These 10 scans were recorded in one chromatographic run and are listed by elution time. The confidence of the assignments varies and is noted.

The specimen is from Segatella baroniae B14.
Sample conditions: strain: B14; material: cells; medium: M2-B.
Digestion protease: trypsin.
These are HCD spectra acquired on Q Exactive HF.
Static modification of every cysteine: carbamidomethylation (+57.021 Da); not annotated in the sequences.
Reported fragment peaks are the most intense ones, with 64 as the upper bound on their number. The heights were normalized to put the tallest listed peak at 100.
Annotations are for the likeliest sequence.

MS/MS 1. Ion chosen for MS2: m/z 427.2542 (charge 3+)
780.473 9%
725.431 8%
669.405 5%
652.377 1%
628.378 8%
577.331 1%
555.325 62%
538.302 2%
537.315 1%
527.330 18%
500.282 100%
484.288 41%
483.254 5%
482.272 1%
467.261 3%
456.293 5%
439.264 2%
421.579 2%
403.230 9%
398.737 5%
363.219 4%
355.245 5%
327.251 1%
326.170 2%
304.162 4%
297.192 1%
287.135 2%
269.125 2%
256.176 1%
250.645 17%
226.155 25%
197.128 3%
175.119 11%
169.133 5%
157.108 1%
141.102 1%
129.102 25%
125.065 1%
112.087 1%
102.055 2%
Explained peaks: {"175.119": "y1+ +R", "304.162": "y2+ +E", "403.230": "y3+ +V", "500.282": "y4+ +P", "250.645": "y4++", "628.378": "y5+ +K", "725.431": "y6+ +P", "363.219": "y6++", "398.737": "y7++ +A", "256.176": "b2+ +RV", "355.245": "b3+ +V", "484.288": "b4+ +E", "555.325": "b5+ +A", "652.377": "b6+ +P", "780.473": "b7+ +K", "439.264": "b8++ +P", "157.108": "y1-H2O+", "287.135": "y2-NH3+", "482.272": "y4-H2O+", "483.254": "y4-NH3+", "467.261": "b4-NH3+", "537.315": "b5-H2O+", "538.302": "b5-NH3+", "327.251": "a3+", "456.293": "a4+", "527.330": "a5+", "421.579": "precursor-NH3+++", "169.133": "internal-PV-CO", "197.128": "internal-PV", "226.155": "internal-PK", "297.192": "internal-APK", "326.170": "internal-PVE", "102.055": "Imm-E", "112.087": "Imm-R-NH3"}
Candidate sequences:
1. RVVEAPKPVER (0.99)
Bond coverage: 9 of 10

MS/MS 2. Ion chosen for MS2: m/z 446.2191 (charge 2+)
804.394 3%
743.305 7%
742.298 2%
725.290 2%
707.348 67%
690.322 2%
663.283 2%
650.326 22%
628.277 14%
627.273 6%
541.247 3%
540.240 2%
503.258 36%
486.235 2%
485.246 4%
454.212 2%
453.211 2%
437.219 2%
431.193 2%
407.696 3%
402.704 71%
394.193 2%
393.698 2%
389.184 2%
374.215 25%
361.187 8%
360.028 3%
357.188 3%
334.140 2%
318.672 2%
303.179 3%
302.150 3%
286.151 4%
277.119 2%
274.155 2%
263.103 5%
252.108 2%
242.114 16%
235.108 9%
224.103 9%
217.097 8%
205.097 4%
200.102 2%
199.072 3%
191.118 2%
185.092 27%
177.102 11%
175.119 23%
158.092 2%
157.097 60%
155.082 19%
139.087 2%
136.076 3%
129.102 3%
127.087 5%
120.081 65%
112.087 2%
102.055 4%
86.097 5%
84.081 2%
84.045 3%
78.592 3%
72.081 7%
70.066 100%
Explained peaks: {"175.119": "y1+ +R", "303.179": "y2+ +Q", "374.215": "y3+ +A", "503.258": "y4+ +E", "650.326": "y5+ +F", "707.348": "y6+ +G", "804.394": "y7+ +P", "402.704": "y7++", "185.092": "b2+ +SP", "242.114": "b3+ +G", "389.184": "b4+ +F", "158.092": "y1-NH3+", "286.151": "y2-NH3+", "357.188": "y3-NH3+", "485.246": "y4-H2O+", "486.235": "y4-NH3+", "690.322": "y6-NH3+", "393.698": "y7-H2O++", "394.193": "y7-NH3++", "224.103": "b3-H2O+", "157.097": "a2+", "361.187": "a4+", "437.219": "precursor-H2O++", "127.087": "internal-PG-CO", "155.082": "internal-PG", "177.102": "internal-GF-CO", "200.102": "internal-AQ", "205.097": "internal-GF", "277.119": "internal-FE", "302.150": "internal-PGF", "334.140": "internal-GFE", "431.193": "internal-PGFE", "70.066": "Imm-P", "84.045": "Imm-E-H2O", "102.055": "Imm-E", "112.087": "Imm-R-NH3", "120.081": "Imm-F"}
Candidate sequences:
1. SPGFEAQR (0.99)
Bond coverage: 7 of 7
Probable second peptide in the scan: FDSSYDR (2+, m/z 445.19): b2+ 263.103, y3+ 453.211, y4+ 540.240, y5+ 627.273, y6+ 742.298

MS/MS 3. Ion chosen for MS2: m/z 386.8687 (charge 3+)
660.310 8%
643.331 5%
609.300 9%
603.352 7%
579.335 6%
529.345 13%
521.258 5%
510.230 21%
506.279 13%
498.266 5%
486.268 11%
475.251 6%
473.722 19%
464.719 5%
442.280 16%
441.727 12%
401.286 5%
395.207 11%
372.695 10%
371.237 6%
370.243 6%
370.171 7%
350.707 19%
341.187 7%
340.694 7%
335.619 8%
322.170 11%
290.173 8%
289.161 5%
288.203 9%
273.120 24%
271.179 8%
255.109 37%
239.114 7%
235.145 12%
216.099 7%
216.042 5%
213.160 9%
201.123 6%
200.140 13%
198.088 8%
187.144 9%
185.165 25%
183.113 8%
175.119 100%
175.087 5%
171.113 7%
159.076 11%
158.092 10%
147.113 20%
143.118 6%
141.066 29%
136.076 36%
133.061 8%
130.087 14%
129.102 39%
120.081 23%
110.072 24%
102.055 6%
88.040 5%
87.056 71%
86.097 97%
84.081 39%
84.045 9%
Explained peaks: {"175.119": "y1+ +R", "288.203": "y2+ +L", "506.279": "y4+ +AM[+15.9949]", "643.331": "y5+ +H", "322.170": "y5++", "372.695": "y6++ +T", "473.722": "y8++ +SD", "213.160": "b2+ +VL", "158.092": "y1-NH3+", "271.179": "y2-NH3+", "371.237": "y3-CH4SO+", "442.280": "y4-CH4SO+", "579.335": "y5-CH4SO+", "290.173": "y5-CH4SO++", "340.694": "y6-CH4SO++", "441.727": "y8-CH4SO++", "464.719": "y8-H2O++", "521.258": "y9-H2O++", "185.165": "a2+", "86.097": "Imm-L/I", "88.040": "Imm-D", "110.072": "Imm-H"}
Candidate sequences:
1. VLSDTHAM[+15.9949]LR (0.99)
Bond coverage: 6 of 9

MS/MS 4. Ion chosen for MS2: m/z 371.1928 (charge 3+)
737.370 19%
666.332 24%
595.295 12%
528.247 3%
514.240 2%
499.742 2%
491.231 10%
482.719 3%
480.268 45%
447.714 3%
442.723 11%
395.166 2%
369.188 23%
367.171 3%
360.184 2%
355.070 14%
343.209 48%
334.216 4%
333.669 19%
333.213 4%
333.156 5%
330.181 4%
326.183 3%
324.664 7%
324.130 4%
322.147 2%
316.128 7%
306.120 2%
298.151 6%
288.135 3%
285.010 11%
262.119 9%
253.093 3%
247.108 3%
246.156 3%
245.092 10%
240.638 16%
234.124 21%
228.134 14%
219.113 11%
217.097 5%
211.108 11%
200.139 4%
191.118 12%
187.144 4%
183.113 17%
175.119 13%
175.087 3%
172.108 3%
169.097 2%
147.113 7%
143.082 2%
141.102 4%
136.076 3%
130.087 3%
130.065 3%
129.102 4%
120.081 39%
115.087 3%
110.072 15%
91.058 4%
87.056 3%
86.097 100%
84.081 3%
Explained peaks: {"175.119": "y1+ +R", "246.156": "y2+ +A", "343.209": "y3+ +P", "172.108": "y3++", "480.268": "y4+ +H", "240.638": "y4++", "595.295": "y5+ +D", "298.151": "y5++", "666.332": "y6+ +A", "333.669": "y6++", "737.370": "y7+ +A", "369.188": "y7++", "442.723": "y8++ +F", "499.742": "y9++ +N", "228.134": "b2+ +LN", "326.183": "y3-NH3+", "324.664": "y6-H2O++", "360.184": "y7-H2O++", "491.231": "y9-NH3++", "211.108": "b2-NH3+", "200.139": "a2+", "115.087": "internal-AA-CO", "141.102": "internal-PA-CO", "143.082": "internal-AA", "169.097": "internal-PA", "191.118": "internal-FA-CO", "219.113": "internal-FA", "234.124": "internal-NF-CO", "253.093": "internal-DH", "262.119": "internal-NF", "324.130": "internal-ADH", "333.156": "internal-NFA", "395.166": "internal-AADH", "86.097": "Imm-L/I", "87.056": "Imm-N", "110.072": "Imm-H", "120.081": "Imm-F"}
Candidate sequences:
1. LNFAADHPAR (0.99)
Bond coverage: 9 of 9

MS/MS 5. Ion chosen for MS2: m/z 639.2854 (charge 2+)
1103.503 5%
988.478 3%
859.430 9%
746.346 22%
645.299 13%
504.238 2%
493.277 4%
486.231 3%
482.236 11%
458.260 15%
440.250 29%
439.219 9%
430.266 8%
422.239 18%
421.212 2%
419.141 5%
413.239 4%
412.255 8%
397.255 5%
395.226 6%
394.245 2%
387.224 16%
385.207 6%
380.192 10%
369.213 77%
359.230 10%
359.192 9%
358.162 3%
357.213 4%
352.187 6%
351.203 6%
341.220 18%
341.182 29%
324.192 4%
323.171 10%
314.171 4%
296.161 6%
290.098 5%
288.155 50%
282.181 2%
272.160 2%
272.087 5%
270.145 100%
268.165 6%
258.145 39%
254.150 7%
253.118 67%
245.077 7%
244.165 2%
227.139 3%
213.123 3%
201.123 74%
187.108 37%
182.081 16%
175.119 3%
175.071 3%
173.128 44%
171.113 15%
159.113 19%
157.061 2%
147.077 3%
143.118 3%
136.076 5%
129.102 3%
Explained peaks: {"175.119": "y1+ +R", "482.236": "y4+ +GYS", "645.299": "y5+ +Y", "746.346": "y6+ +T", "859.430": "y7+ +L", "988.478": "y8+ +E", "1103.503": "y9+ +D", "175.071": "b2+ +SS", "290.098": "b3+ +D", "419.141": "b4+ +E", "421.212": "y7-H2O++", "486.231": "y8-NH3++", "157.061": "b2-H2O+", "272.087": "b3-H2O+", "147.077": "a2+", "136.076": "Imm-Y"}
Candidate sequences:
1. SSDELTYGYSR (0.90)
Bond coverage: 7 of 10

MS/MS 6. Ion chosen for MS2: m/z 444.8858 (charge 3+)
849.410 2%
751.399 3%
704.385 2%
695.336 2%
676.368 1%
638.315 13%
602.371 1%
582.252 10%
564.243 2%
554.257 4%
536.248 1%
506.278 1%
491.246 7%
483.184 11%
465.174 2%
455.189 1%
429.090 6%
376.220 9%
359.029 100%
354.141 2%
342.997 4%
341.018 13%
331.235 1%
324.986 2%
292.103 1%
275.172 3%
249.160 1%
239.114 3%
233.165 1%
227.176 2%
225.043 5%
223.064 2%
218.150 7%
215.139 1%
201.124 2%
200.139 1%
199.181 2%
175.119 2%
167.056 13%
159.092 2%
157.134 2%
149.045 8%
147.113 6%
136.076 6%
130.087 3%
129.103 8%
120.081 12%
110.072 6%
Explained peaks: {"147.113": "y1+ +K", "218.150": "y2+ +A", "275.172": "y3+ +G", "376.220": "y4+ +T", "491.246": "y5+ +D", "638.315": "y6+ +F", "751.399": "y7+ +L", "239.114": "b2+ +HT", "354.141": "b3+ +D", "483.184": "b4+ +E", "582.252": "b5+ +V", "695.336": "b6+ +L", "129.103": "y1-H2O+", "130.087": "y1-NH3+", "200.139": "y2-H2O+", "201.124": "y2-NH3+", "465.174": "b4-H2O+", "564.243": "b5-H2O+", "455.189": "a4+", "554.257": "a5+", "110.072": "Imm-H", "120.081": "Imm-F"}
Candidate sequences:
1. HTDEVLFDTGAK (0.99)
Bond coverage: 10 of 11

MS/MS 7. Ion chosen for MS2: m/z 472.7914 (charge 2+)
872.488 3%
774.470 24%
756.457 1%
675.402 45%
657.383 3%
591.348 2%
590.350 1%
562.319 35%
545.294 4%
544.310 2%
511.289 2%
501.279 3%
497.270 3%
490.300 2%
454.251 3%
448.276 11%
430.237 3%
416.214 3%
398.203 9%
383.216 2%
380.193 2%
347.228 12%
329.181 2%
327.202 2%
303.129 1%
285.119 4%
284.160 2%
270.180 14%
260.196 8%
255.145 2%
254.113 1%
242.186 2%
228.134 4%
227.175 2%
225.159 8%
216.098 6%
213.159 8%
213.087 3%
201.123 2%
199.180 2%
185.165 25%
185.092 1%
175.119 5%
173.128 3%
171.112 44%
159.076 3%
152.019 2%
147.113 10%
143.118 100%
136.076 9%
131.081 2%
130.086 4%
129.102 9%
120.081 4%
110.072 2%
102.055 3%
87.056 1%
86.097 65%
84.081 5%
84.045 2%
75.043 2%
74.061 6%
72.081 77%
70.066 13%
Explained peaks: {"147.113": "y1+ +K", "260.196": "y2+ +L", "347.228": "y3+ +S", "448.276": "y4+ +T", "562.319": "y5+ +N", "675.402": "y6+ +I", "774.470": "y7+ +V", "171.112": "b2+ +GL", "270.180": "b3+ +V", "129.102": "y1-H2O+", "130.086": "y1-NH3+", "544.310": "y5-H2O+", "545.294": "y5-NH3+", "756.457": "y7-H2O+", "143.118": "a2+", "242.186": "a3+", "173.128": "internal-SL-CO", "185.165": "internal-LV-CO", "201.123": "internal-SL", "213.159": "internal-LV", "216.098": "internal-NT", "228.134": "internal-IN", "285.119": "internal-NTS-H2O", "303.129": "internal-NTS", "327.202": "internal-VIN", "329.181": "internal-INT", "416.214": "internal-INTS", "72.081": "Imm-V", "74.061": "Imm-T", "84.081": "Imm-K-NH3", "86.097": "Imm-L/I", "87.056": "Imm-N"}
Candidate sequences:
1. GLVINTSLK (0.99)
Bond coverage: 7 of 8

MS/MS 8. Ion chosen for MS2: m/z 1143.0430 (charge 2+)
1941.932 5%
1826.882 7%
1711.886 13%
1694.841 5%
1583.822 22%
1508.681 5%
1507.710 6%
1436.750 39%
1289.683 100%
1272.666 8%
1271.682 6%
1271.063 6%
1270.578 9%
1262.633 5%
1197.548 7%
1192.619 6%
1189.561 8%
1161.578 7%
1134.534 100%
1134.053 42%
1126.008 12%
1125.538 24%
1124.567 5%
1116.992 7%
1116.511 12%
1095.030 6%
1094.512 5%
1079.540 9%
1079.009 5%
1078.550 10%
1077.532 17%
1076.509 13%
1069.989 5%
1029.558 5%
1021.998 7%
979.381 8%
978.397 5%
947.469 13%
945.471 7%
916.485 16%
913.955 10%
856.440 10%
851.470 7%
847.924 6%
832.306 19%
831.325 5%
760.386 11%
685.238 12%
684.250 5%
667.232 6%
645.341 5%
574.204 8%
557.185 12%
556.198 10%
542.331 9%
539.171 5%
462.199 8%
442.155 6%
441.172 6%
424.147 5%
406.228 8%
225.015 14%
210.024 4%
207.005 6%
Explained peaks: {"406.228": "y4+", "760.386": "y7+ +PQE", "916.485": "y8+ +R", "1029.558": "y9+ +I", "1192.619": "y10+ +Y", "1289.683": "y11+ +P", "645.341": "y11++", "1436.750": "y12+ +F", "1583.822": "y13+ +F", "1711.886": "y14+ +Q", "856.440": "y14++", "1826.882": "y15+ +D", "913.955": "y15++", "1941.932": "y16+ +D", "1021.998": "y17++ +T", "1079.009": "y18++ +N", "574.204": "b5+", "1069.989": "b18++", "1271.682": "y11-H2O+", "1272.666": "y11-NH3+", "1694.841": "y14-NH3+", "847.924": "y14-NH3++", "441.172": "b4-H2O+", "442.155": "b4-NH3+", "556.198": "b5-H2O+", "557.185": "b5-NH3+", "684.250": "b6-H2O+", "685.238": "b6-NH3+", "831.325": "b7-H2O+", "832.306": "b7-NH3+", "978.397": "b8-H2O+", "979.381": "b8-NH3+", "1507.710": "b12-H2O+", "1508.681": "b12-NH3+", "1134.053": "precursor-H2O++", "1134.534": "precursor-NH3++"}
Candidate sequences:
1. QNTDDQFFPYIRPQETGTK (0.99)
Bond coverage: 14 of 18

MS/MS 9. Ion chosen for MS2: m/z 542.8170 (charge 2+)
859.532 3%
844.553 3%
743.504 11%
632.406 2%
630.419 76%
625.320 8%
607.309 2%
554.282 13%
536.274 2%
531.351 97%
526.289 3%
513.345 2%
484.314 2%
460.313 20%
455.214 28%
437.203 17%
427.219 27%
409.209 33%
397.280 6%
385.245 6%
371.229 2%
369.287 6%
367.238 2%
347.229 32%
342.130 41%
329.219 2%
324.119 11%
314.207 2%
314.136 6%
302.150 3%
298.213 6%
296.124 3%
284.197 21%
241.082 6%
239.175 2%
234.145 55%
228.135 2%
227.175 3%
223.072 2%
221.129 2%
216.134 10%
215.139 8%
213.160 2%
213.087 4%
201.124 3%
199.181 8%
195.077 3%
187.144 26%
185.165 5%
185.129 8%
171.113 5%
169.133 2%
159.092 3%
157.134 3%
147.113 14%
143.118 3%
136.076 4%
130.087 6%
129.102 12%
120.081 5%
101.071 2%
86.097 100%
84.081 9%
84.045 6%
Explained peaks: {"147.113": "y1+ +K", "234.145": "y2+ +S", "347.229": "y3+ +I", "460.313": "y4+ +L", "531.351": "y5+ +A", "630.419": "y6+ +V", "743.504": "y7+ +L", "844.553": "y8+ +T", "241.082": "b2+ +[-17.0265]-QE", "342.130": "b3+ +T", "455.214": "b4+ +L", "554.282": "b5+ +V", "625.320": "b6+ +A", "129.102": "y1-H2O+", "130.087": "y1-NH3+", "216.134": "y2-H2O+", "329.219": "y3-H2O+", "513.345": "y5-H2O+", "223.072": "b2-H2O+", "324.119": "b3-H2O+", "437.203": "b4-H2O+", "536.274": "b5-H2O+", "607.309": "b6-H2O+", "84.045": "a1+", "213.087": "a2+", "314.136": "a3+", "427.219": "a4+", "526.289": "a5+", "143.118": "internal-VA-CO", "157.134": "internal-AL-CO", "171.113": "internal-VA", "185.129": "internal-AL", "185.165": "internal-LV-CO", "187.144": "internal-TL-CO", "199.181": "internal-LI-CO", "201.124": "internal-IS", "213.160": "internal-LV", "215.139": "internal-TL", "227.175": "internal-LI", "284.197": "internal-LVA", "298.213": "internal-ALI", "314.207": "internal-TLV", "385.245": "internal-TLVA", "397.280": "internal-LVAL", "84.081": "Imm-K-NH3", "86.097": "Imm-L/I", "101.071": "Imm-Q"}
Candidate sequences:
1. [-17.0265]-QETLVALISK (0.99)
Bond coverage: 8 of 9

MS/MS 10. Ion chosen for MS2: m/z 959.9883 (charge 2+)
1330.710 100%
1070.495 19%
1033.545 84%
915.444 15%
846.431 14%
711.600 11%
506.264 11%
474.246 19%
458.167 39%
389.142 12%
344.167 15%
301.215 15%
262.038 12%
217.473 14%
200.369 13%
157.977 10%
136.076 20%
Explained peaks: {"1033.545": "y8+", "1330.710": "y11+ +PSL", "389.142": "b3+ +[-17.0265]-QNY", "458.167": "b4-H2O+", "136.076": "Imm-Y"}
Candidate sequences:
1. [-17.0265]-QNYSLPSLPIGWYEIR (0.60)